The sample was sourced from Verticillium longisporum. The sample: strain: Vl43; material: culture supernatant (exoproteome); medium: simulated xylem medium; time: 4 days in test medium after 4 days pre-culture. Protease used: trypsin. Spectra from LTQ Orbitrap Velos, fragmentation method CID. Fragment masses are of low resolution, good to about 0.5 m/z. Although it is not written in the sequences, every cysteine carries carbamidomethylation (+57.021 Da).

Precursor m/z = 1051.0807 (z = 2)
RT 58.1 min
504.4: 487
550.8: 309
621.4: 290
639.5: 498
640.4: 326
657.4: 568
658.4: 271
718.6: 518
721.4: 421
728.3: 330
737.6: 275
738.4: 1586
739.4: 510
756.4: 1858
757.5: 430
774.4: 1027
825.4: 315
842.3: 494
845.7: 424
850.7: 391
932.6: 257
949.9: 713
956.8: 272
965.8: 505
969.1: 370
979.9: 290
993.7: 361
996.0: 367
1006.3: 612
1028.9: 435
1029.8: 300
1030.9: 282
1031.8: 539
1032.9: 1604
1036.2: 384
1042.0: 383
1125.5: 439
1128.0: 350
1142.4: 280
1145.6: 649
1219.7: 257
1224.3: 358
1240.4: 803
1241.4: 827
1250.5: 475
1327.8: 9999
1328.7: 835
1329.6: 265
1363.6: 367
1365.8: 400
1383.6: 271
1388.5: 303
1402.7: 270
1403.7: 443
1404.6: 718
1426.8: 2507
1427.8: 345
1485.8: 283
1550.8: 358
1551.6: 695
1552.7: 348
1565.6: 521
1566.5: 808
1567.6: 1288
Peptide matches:
1) TTQTGSVVPALNTLTLDLTR	0.90
Mods: none; Elemental formula: C90H157N25O32; Calculated monoisotopic mass: 2100.1426 Da; Explained intensity: 42%; Bond coverage: 5 of 19; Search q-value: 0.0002
Annotated peaks:
- y4, 504.4
- b7-H2O, 657.4
- y6, 718.6
- b8-H2O, 756.4
- b8, 774.4
- y8, 932.6
- y12, 1327.8
- y12 iso1, 1328.7
- b14-H2O, 1365.8
- y13, 1426.8
- y13 iso1, 1427.8